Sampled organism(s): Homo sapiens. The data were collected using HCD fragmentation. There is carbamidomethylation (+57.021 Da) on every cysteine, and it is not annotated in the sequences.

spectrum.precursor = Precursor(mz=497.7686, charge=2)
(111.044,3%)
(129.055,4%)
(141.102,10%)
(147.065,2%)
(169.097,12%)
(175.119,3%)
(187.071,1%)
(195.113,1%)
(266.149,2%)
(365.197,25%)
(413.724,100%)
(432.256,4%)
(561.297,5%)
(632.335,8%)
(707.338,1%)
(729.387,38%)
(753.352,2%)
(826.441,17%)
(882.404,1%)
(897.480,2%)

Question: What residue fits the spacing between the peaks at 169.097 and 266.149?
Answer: It works out to 97.052, which fits proline (P) (residue mass 97.053).

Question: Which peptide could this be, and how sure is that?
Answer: PAPPAESVAR - secure, 99%

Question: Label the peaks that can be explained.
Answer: y1 +R (175.119) | y4 +SVA (432.256) | y5 +E (561.297) | y6 +A (632.335) | y7 +P (729.387) | y7 2+ (365.197) | y8 +P (826.441) | y8 2+ (413.724) | y9 +A (897.480) | b2 +PA (169.097) | b3 +P (266.149) | a2 (141.102) | internal PP (195.113)